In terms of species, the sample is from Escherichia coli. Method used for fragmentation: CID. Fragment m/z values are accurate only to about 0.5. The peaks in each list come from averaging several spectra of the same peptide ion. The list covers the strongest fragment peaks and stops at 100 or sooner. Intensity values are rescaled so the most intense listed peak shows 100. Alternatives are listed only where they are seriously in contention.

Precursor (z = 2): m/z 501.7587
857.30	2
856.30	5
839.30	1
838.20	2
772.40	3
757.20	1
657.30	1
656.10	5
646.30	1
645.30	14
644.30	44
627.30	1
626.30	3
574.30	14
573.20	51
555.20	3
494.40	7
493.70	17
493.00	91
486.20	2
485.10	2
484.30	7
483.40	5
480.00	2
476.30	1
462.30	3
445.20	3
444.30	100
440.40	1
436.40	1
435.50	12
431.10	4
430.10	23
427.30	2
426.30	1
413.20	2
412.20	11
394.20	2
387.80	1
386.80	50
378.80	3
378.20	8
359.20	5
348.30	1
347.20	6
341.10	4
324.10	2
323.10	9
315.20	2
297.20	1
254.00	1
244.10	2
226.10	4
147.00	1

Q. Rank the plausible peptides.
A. DDKAPETVK, probability 99%

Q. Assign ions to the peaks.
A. y1 = 147.00, y3 = 347.20, y5 = 573.20, y6 = 644.30, y6^2 = 323.10, y7 = 772.40, y7^2 = 386.80, y8^2 = 444.30, b3 = 359.20, b4 = 430.10, b6 = 656.10, b8 = 856.30, y5-H2O = 555.20, y6-H2O = 626.30, b3-H2O = 341.10, b4-H2O = 412.20, parent-H2O^2 = 493.00, parent-NH3^2 = 493.70, b4 isotope = 431.10, y5 isotope = 574.30, y6 isotope = 645.30, b8 isotope = 857.30

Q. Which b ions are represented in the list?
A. b3, b4, b6 and b8.

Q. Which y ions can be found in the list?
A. y1, y3, y5, y6, y7 and y8.

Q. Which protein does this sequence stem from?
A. Peptidyl-prolyl cis-trans isomerase B (ppiB, P23869), residues 17 to 25.